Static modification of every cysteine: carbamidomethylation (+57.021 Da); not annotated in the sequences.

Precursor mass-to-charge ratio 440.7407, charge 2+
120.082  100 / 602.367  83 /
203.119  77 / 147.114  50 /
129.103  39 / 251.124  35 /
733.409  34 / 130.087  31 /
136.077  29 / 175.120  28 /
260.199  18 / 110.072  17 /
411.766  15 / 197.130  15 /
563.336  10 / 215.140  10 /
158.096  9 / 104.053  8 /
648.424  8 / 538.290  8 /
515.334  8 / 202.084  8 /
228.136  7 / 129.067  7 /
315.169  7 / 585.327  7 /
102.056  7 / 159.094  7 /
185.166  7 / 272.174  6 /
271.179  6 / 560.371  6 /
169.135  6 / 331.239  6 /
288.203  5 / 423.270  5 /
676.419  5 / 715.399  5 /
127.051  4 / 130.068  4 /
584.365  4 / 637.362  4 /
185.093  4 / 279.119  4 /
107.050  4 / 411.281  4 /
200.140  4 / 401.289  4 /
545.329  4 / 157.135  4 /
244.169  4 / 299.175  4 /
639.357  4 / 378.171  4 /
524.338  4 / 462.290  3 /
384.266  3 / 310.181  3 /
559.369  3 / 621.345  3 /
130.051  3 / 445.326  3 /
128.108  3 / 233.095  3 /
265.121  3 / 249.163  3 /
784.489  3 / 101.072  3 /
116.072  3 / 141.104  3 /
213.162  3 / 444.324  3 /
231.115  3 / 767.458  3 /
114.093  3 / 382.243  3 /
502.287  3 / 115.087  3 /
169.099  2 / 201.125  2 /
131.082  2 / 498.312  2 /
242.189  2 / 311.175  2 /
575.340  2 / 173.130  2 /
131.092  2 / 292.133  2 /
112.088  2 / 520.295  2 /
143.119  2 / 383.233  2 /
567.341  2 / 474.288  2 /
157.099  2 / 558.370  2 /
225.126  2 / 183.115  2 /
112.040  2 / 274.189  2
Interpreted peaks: 104.053 [imm M], 112.088 [imm R-17], 120.082 [imm F], 158.096 [y1-17], 175.120 [y1], 251.124 [a2], 271.179 [y2-17], 279.119 [b2], 288.203 [y2], 315.169 [int SNL], 384.266 [y3-17], 401.289 [y3], 498.312 [y4-17], 515.334 [y4], 602.367 [y5], 715.399 [y6-18], 733.409 [y6]
Putative IDs:
1. FMSNLLR: 90%
2. FMSNIIR: 5%
Modifications: none
Molecular formula: C39H65N11O10S
Calculated monoisotopic mass: 879.4637 Da
Share of listed intensity explained: 37%
Residues the ladder does not order: none

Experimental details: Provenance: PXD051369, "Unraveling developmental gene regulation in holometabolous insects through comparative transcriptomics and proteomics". Sample from Bombyx mori. Sample details: material: whole animal; time: egg, freshly laid (white); stage: egg. Protease for the digest: trypsin. These are HCD spectra acquired on Orbitrap Exploris 480.